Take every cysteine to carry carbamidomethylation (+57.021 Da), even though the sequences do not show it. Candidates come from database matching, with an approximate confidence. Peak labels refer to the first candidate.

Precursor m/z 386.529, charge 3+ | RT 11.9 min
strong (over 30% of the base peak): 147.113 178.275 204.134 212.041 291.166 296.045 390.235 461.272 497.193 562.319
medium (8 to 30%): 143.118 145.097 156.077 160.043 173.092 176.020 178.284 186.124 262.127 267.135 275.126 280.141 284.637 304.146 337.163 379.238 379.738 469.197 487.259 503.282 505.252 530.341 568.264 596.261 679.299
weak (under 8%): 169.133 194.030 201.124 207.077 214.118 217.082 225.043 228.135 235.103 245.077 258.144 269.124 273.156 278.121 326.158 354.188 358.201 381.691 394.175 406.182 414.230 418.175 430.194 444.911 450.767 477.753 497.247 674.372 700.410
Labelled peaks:
y1 147.11
y2 204.13
y3 291.17
y4 390.24
y5 461.27
y6 562.32
b3 280.14
b4 337.16
b5 497.19
b6 596.26
y2-H2O 186.12
y3-H2O 273.16
b3-H2O 262.13
b7-H2O 679.30
a5 469.20
a6 568.26
internal TA-CO 145.10
internal TA 173.09
internal VT 201.12
internal AVS 258.14
internal GCVT 418.18
Putative peptide: AAHGCVTAVSGK - 99%
Modifications: only the fixed ones; Bonds covered: 9 of 11; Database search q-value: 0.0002; From protein: Transforming acidic coiled-coil-containing protein 1 (TACC1, O75410); Location: 170-181; Order taken from the database: A1-H3

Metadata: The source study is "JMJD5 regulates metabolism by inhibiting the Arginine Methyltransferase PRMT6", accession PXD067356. Species in the dataset: Homo sapiens and Mus musculus. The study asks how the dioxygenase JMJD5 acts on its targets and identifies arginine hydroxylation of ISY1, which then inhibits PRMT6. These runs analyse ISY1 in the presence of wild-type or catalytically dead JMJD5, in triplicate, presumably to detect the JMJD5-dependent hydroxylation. The sample: genotype: JMJD5 catalytically dead mutant. Cleaved with trypsin. Precursors were fragmented using HCD; instrument: Orbitrap Fusion Lumos.